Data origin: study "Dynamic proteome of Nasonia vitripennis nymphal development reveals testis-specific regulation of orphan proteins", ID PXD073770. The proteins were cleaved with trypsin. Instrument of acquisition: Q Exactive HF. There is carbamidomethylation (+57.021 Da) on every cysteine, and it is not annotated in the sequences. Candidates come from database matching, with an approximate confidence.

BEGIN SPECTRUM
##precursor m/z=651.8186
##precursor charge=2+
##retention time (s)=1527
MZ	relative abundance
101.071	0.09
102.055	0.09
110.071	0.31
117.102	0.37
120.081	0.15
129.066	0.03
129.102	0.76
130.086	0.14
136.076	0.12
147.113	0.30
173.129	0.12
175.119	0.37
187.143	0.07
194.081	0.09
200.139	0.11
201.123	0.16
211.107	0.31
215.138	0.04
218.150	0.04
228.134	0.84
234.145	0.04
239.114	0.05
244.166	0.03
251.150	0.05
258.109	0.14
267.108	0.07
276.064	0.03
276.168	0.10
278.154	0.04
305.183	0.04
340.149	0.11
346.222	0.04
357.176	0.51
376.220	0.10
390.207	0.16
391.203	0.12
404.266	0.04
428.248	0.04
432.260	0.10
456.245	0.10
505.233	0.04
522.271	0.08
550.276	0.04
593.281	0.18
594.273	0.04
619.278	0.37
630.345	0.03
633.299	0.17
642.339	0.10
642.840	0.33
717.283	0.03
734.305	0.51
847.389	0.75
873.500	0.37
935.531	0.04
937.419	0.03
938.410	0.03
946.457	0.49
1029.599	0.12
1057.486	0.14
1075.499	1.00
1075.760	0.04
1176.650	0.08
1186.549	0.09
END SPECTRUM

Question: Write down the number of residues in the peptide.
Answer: Peptide length = 11 residues.

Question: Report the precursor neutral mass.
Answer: The neutral mass is 1301.623 Da, from (m/z − 1.00728) × 2.

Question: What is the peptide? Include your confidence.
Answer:
1) VQEVLDNDNTR	0.99

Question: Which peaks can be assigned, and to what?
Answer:
ion	m/z
y1	175.119
y2	276.168
y3	390.207
y4	505.233
y5	619.278
y6	734.305
y7	847.389
y8	946.457
y9	1075.499
b2	228.134
b3	357.176
b4	456.245
y6-NH3	717.283
y9-H2O	1057.486
y10-H2O++	593.281
b2-NH3	211.107
b3-NH3	340.149
a2	200.139
a4	428.248
internal QE	258.109
Imm-Q	101.071
Imm-E	102.055

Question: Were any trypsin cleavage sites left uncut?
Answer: None were missed.